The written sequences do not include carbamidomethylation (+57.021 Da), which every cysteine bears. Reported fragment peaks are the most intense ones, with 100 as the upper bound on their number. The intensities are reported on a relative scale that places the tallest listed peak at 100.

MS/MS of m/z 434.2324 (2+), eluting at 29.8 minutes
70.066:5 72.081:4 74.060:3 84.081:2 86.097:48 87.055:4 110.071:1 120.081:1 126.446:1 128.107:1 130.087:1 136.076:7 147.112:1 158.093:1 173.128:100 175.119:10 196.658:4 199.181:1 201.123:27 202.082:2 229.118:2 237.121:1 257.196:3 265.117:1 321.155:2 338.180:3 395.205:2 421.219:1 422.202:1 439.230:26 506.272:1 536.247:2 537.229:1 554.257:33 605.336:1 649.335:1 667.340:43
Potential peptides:
* SLIDTYR - 99%
Modified residues: none
Chemical formula: C38H62N10O13
Calculated monoisotopic mass: 866.4498 Da
Share of listed intensity explained: 89%
Cleavages seen: 5 of 6
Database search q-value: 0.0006
From protein: Glycoside hydrolase family 92 protein (SMACR_00804, A0A8S8ZV75)
Location: 390-396
Protein's organism: Sordaria macrospora
Stretches of unproven order: S1-L2
Ion assignments: 173.128 a2, 86.097 immonium L/I, 667.340 y5, 554.257 y4, 201.123 b2, 439.230 y3, 175.119 y1, 136.076 immonium Y, 74.060 immonium T, 338.180 y2, 321.155 y2-NH3, 229.118 int ID, 536.247 y4-H2O, 649.335 y5-H2O, 422.202 y3-NH3, 158.093 y1-NH3, 421.219 y3-H2O, 537.229 y4-NH3, 237.121 int TY-CO, 265.117 int TY

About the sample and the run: Species: Sordaria macrospora. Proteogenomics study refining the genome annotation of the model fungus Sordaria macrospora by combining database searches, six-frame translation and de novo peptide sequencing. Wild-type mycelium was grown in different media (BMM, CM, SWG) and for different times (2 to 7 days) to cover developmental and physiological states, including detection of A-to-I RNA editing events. Conditions of this sample: strain: R19027 (wild type); genotype: wild type; genome: PRJNA391581; material: mycelium; time: 7 days; medium: BMM liquid medium; method: trypsin digestion, pH 8. Digest: trypsin.